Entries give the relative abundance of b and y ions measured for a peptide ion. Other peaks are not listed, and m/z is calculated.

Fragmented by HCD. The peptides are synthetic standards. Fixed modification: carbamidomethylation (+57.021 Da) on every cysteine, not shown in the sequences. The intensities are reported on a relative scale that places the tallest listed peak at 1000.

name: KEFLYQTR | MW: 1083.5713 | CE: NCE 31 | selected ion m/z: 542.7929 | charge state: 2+
(175.1190 : 96) [y1];
(258.1448 : 105) [b2];
(276.1666 : 50) [y2];
(284.1479 : 5) [y4++];
(340.6899 : 6) [y5++];
(404.2252 : 118) [y3];
(405.2133 : 80) [b3];
(414.2242 : 9) [y6++];
(478.7455 : 4) [y7++];
(518.2973 : 48) [b4];
(567.2885 : 434) [y4];
(680.3726 : 331) [y5];
(681.3607 : 104) [b5];
(809.4192 : 14) [b6];
(827.4410 : 1000) [y6];
(910.4669 : 9) [b7];
(956.4836 : 741) [y7]

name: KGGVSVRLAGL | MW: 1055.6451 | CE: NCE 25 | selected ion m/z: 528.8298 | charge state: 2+
(132.1019 : 45) [y1];
(186.1237 : 76) [b2];
(189.1234 : 61) [y2];
(243.1452 : 24) [b3];
(260.1605 : 23) [y3];
(342.2136 : 152) [b4];
(399.2532 : 36) [b8++];
(434.7718 : 189) [b9++];
(463.2825 : 114) [b10++];
(528.3140 : 496) [b6];
(628.4141 : 53) [y6];
(715.4461 : 337) [y7];
(814.5145 : 30) [y8];
(871.5359 : 219) [y9];
(928.5574 : 1000) [y10]

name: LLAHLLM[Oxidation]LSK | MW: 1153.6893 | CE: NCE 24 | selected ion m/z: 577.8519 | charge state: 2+
(147.1128 : 268) [y1];
(227.1754 : 547) [b2];
(234.1448 : 95) [y2];
(298.2125 : 93) [b3];
(347.2289 : 53) [y3];
(429.2493 : 448) [y7++];
(435.2714 : 170) [b4];
(464.7679 : 1000) [y8++];
(494.2643 : 61) [y4];
(521.3099 : 359) [y9++];
(548.3555 : 179) [b5];
(607.3484 : 197) [y5];
(720.4324 : 313) [y6];
(808.4750 : 65) [b7];
(857.4913 : 259) [y7];
(921.5590 : 98) [b8];
(928.5284 : 466) [y8];
(1008.5911 : 160) [b9]

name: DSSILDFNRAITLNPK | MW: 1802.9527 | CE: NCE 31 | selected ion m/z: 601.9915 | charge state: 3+
(147.1128 : 98) [y1];
(203.0663 : 127) [b2];
(244.1656 : 504) [y2];
(290.0983 : 78) [b3];
(358.2085 : 89) [y3];
(403.1823 : 38) [b4];
(456.7849 : 12) [y8++];
(471.2926 : 23) [y4];
(513.8063 : 38) [y9++];
(516.2664 : 7) [b5];
(572.3402 : 76) [y5];
(587.3406 : 243) [y10++];
(644.8541 : 474) [y11++];
(685.4243 : 22) [y6];
(701.3961 : 1000) [y12++];
(756.4614 : 22) [y7];
(757.9381 : 230) [y13++];
(801.4541 : 272) [y14++];
(829.4308 : 12) [b15++];
(844.9702 : 16) [y15++];
(1026.6055 : 8) [y9];
(1288.7008 : 6) [y11]

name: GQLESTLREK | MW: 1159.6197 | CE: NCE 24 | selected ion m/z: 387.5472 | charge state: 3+
(147.1128 : 91) [y1];
(186.0873 : 306) [b2];
(276.1554 : 7) [y2];
(299.1714 : 21) [b3];
(323.6978 : 28) [y5++];
(367.2138 : 244) [y6++];
(431.7351 : 363) [y7++];
(488.2771 : 1000) [y8++];
(545.3406 : 69) [y4];
(646.3882 : 78) [y5];
(733.4203 : 410) [y6];
(862.4629 : 89) [y7]

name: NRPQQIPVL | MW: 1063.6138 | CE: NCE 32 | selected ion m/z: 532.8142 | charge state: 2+
(132.1019 : 65) [y1];
(231.1703 : 73) [y2];
(248.6350 : 30) [b4++];
(271.1513 : 98) [b2];
(312.6642 : 241) [b5++];
(328.2231 : 452) [y3];
(368.2041 : 11) [b3];
(369.2063 : 117) [b6++];
(417.7327 : 133) [b7++];
(441.3072 : 29) [y4];
(467.2669 : 46) [b8++];
(496.2627 : 115) [b4];
(624.3212 : 645) [b5];
(737.4053 : 1000) [b6];
(933.5265 : 117) [b8]

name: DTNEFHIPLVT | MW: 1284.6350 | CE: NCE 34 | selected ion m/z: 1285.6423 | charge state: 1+
(217.0819 : 6) [b2];
(219.1339 : 10) [y2];
(331.1248 : 27) [b3];
(332.2180 : 1) [y3];
(429.2708 : 65) [y4];
(460.1674 : 242) [b4];
(542.3548 : 15) [y5];
(607.2358 : 176) [b5];
(679.4138 : 14) [y6];
(744.2947 : 1000) [b6];
(826.4822 : 3) [y7];
(857.3788 : 310) [b7];
(954.4316 : 10) [b8];
(1067.5156 : 16) [b9];
(1166.5841 : 12) [b10];
(1170.6154 : 1) [y10]

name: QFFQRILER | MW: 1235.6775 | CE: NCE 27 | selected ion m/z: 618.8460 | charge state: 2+
(175.1190 : 1000) [y1];
(276.1343 : 126) [b2];
(304.1616 : 77) [y2];
(417.2456 : 141) [y3];
(481.2825 : 75) [y7++];
(530.3297 : 189) [y4];
(1062.5731 : 727) [b8]

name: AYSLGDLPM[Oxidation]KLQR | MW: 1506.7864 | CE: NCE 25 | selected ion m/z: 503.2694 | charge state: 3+
(175.1190 : 7) [y1];
(235.1077 : 125) [b2];
(303.1775 : 7) [y2];
(322.1397 : 43) [b3];
(394.7260 : 46) [y6++];
(416.2616 : 11) [y3];
(451.2680 : 90) [y7++];
(508.7815 : 21) [y8++];
(537.2922 : 273) [y9++];
(544.3566 : 7) [y4];
(593.8343 : 150) [y10++];
(637.3503 : 1000) [y11++];
(691.3920 : 2) [y5];
(718.8820 : 55) [y12++];
(788.4447 : 67) [y6];
(901.5288 : 10) [y7];
(1073.5771 : 13) [y9]

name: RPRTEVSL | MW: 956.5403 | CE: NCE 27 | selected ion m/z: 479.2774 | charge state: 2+
(132.1019 : 353) [y1];
(219.1339 : 793) [y2];
(254.1611 : 192) [b2];
(256.1586 : 97) [b4++];
(320.6799 : 1000) [b5++];
(370.2141 : 424) [b6++];
(410.2623 : 92) [b3];
(413.7301 : 716) [b7++];
(704.3937 : 215) [y6];
(801.4465 : 789) [y7]

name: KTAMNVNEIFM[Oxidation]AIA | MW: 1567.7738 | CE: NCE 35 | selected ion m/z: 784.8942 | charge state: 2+
(203.1390 : 546) [y2];
(230.1499 : 58) [b2];
(274.1761 : 69) [y3];
(301.1870 : 71) [b3];
(380.1945 : 58) [b7++];
(421.2115 : 61) [y4];
(432.2275 : 155) [b4];
(444.7158 : 639) [b8++];
(501.2579 : 442) [b9++];
(546.2704 : 104) [b5];
(568.2800 : 29) [y5];
(574.7921 : 375) [b10++];
(645.3389 : 301) [b6];
(648.3098 : 272) [b11++];
(683.8283 : 53) [b12++];
(759.3818 : 148) [b7];
(888.4244 : 833) [b8];
(1001.5084 : 1000) [b9];
(1148.5769 : 516) [b10];
(1295.6123 : 65) [b11];
(1366.6494 : 96) [b12]

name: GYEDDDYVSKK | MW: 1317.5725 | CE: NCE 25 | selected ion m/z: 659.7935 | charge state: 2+
(147.1128 : 165) [y1];
(221.0921 : 984) [b2];
(275.2078 : 105) [y2];
(350.1347 : 178) [b3];
(362.2398 : 430) [y3];
(370.2029 : 14) [y6++];
(427.7163 : 24) [y7++];
(461.3082 : 157) [y4];
(465.1616 : 111) [b4];
(485.2298 : 81) [y8++];
(549.7511 : 885) [y9++];
(580.1885 : 109) [b5];
(624.3715 : 297) [y5];
(631.2828 : 323) [y10++];
(695.2155 : 112) [b6];
(739.3985 : 302) [y6];
(854.4254 : 351) [y7];
(858.2788 : 72) [b7];
(957.3472 : 90) [b8];
(969.4524 : 917) [y8];
(1044.3793 : 32) [b9];
(1098.4950 : 1000) [y9];
(1172.4742 : 30) [b10]

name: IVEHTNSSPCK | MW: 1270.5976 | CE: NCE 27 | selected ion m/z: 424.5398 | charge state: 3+
(404.1962 : 395) [y3];
(465.7085 : 541) [y8++];
(491.2282 : 247) [y4];
(530.2299 : 534) [y9++];
(579.7640 : 1000) [y10++];
(793.3509 : 216) [y7]